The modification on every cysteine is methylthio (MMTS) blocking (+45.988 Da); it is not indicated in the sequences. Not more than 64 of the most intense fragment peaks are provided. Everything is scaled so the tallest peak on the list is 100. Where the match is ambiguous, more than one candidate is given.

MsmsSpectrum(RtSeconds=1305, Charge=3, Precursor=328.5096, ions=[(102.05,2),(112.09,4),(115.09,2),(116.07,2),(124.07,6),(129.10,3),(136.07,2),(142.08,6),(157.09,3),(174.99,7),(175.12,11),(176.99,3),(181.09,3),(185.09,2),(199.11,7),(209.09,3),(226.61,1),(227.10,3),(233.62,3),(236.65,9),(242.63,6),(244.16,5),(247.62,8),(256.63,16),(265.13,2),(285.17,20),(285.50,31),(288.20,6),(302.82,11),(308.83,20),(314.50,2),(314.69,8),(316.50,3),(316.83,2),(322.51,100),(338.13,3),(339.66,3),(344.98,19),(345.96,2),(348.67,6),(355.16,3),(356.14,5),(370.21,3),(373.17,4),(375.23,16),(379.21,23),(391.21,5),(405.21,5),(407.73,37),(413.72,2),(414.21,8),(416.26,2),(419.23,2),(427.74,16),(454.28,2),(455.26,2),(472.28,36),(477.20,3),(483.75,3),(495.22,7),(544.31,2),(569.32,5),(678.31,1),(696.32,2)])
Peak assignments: 175.12 y1 +R; 288.20 y2 +L; 375.23 y3 +S; 472.28 y4 +P; 236.65 y4²⁺; 185.09 b2 +[Acetyl]-AA; 696.32 b7; 454.28 y4-H2O; 455.26 y4-NH3; 391.21 y7-H2O²⁺; 157.09 a2; 322.51 precursor-H2O³⁺; 102.05 immonium E; 112.09 immonium R-NH3
Assignment: [Acetyl]-AATEPPSLR [90%]
PTMs: acetylation on the N-terminus
Molecular formula: C42H70N12O15
Calculated monoisotopic mass: 982.5084 Da
Precursor mass error: -1.4 ppm
Matched intensity: 36%
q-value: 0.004
Measured neutral mass: 982.507 Da

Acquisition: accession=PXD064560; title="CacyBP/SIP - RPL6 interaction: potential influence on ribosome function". Sample: Mus musculus. The sample: strain: NB2a neuroblastoma cell line; material: cell lysate. The proteins underwent trypsin digestion.